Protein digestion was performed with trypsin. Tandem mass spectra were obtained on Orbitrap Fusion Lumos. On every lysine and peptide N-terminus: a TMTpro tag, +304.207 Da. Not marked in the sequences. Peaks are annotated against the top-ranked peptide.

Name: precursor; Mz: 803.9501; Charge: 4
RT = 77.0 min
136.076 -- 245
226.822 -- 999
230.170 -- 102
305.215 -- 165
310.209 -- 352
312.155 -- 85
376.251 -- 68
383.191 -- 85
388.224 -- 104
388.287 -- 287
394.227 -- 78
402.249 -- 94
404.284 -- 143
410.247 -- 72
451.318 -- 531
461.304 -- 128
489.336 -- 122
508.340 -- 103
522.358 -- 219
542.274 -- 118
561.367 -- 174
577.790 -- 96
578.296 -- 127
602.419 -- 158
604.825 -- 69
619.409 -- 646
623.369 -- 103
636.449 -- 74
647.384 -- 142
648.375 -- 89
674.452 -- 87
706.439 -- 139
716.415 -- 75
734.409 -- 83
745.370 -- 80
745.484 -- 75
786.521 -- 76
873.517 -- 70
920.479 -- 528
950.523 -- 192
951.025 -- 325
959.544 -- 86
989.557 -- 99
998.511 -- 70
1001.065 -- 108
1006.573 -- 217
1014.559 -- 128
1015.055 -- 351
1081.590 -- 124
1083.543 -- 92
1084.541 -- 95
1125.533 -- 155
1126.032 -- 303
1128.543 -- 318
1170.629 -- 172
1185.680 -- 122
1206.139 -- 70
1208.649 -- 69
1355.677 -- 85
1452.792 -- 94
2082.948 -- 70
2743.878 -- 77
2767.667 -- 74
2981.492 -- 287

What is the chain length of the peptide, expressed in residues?
Residue count: 22.

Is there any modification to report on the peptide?
No.

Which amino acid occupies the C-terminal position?
K = lysine.

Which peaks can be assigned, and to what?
[(136.076, "imm. Y"), (305.215, "cleaved tag"), (310.209, "y3²⁺"), (312.155, "int. PVD"), (383.191, "int. PVDA"), (402.249, "y5²⁺"), (404.284, "b1"), (451.318, "y1"), (461.304, "b2"), (522.358, "y2"), (619.409, "y3"), (647.384, "b3"), (648.375, "y10-H2O²⁺"), (674.452, "int. LKQ"), (706.439, "y4"), (716.415, "b4-H2O"), (734.409, "b4"), (745.484, "int. ALKQ"), (873.517, "y11²⁺"), (920.479, "b6"), (950.523, "b12²⁺"), (951.025, "b12²⁺ M+1"), (989.557, "y7"), (1014.559, "b13²⁺"), (1083.543, "b7"), (1084.541, "b7 M+1"), (1185.680, "y9")]

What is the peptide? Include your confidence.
{"VGWSADYAEALKQPVDAPSPAK": 0.99}

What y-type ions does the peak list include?
y1, y2, y3, y4, y5, y7, y9 and y11.

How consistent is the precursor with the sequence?
The expected m/z is 803.9498, making the error +0.4 ppm.

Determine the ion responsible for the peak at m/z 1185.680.
The ion at m/z 1185.680 is y9, corresponding to the last 9 residues (PVDAPSPAK), charge 1+.